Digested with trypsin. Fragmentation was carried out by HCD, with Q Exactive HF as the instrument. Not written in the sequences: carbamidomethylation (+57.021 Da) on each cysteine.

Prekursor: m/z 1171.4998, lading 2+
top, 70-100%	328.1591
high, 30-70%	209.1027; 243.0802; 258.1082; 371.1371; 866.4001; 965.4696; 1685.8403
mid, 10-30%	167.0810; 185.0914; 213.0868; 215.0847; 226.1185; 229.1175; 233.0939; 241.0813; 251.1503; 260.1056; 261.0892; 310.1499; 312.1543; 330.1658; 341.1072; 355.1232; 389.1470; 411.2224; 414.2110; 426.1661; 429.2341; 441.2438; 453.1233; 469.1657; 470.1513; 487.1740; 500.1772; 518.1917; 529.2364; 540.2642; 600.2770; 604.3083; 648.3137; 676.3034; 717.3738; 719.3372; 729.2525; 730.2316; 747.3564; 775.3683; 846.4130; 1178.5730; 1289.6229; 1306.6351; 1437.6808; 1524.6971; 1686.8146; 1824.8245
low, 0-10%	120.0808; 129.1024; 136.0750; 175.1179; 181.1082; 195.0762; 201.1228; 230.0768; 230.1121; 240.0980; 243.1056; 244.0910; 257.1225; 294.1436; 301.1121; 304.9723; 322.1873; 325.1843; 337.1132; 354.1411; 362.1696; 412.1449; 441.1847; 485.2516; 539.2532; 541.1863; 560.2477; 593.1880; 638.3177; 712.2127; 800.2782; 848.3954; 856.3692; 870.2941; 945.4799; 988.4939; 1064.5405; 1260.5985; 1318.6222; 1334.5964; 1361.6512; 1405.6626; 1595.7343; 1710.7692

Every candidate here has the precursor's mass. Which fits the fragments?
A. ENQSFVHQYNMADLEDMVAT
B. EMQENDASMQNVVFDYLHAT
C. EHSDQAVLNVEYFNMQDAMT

The peptide is EMQENDASMQNVVFDYLHAT (B). Tally of matched b and y ions: 1 for A, 17 for B and 2 for C.

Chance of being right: 99%
Labelled peaks: 120.08 (Imm-F), 136.08 (Imm-Y), 181.11 (int. HA-CO), 209.10 (int. HA), 230.08 (int. ND), 230.11 (int. QE-CO), 233.09 (a2), 240.10 (int. QE-H2O), 243.08 (b2-H2O), 243.11 (int. QN), 244.09 (int. EN), 251.15 (int. LH), 258.11 (int. QE), 260.11 (int. MQ), 261.09 (b2), 301.11 (int. NDA), 310.15 (y3-H2O), 322.19 (int. LHA), 328.16 (y3), 362.17 (int. VFD), 371.14 (b3-H2O), 389.15 (b3), 414.21 (int. YLH), 426.17 (int. FDY), 441.24 (y4), 485.25 (int. YLHA), 487.17 (int. QEND), 500.18 (b4-H2O), 518.19 (b4), 529.24 (int. DYLH), 604.31 (y5), 719.34 (y6), 729.25 (b6-H2O), 730.23 (b6-NH3), 800.28 (b7-H2O), 848.40 (y7-H2O), 866.40 (y7), 965.47 (y8), 1064.54 (y9), 1178.57 (y10), 1289.62 (y11-NH3), 1306.64 (y11), 1437.68 (y12), 1524.70 (y13), 1595.73 (y14), 1710.77 (y15), 1824.82 (y16)